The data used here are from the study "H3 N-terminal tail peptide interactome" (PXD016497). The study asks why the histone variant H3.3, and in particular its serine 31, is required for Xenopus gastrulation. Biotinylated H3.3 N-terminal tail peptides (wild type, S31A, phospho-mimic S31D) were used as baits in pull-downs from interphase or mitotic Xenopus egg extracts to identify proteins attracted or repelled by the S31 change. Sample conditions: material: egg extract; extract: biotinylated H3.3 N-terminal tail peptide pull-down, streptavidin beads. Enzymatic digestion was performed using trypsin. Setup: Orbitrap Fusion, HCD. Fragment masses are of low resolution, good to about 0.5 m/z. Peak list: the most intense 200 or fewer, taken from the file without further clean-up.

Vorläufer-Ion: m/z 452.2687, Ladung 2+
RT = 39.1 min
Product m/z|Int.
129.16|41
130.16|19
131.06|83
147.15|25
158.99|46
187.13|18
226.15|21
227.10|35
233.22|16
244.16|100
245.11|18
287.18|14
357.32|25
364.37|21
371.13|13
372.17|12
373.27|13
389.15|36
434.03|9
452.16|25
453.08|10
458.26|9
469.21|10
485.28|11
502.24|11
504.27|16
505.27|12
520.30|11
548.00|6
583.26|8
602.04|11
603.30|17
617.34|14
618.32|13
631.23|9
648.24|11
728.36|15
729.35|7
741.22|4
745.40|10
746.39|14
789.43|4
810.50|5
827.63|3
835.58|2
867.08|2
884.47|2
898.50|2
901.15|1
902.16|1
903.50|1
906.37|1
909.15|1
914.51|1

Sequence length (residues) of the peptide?
Its length is 8 residues.

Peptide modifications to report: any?
Modifications to report: none.

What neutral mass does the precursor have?
Multiplying (m/z − 1.00728) by 2 gives a neutral mass of 902.523 Da.

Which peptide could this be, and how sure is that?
{"SAQLFLPK": 0.99}

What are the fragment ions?
147.15 → y1
244.16 → y2
357.32 → y3
504.27 → y4
617.34 → y5
745.40 → y6
373.27 → y6(2+)
158.99 → b2
287.18 → b3
129.16 → y1-H2O
226.15 → y2-H2O
227.10 → y2-NH3
728.36 → y6-NH3
131.06 → a2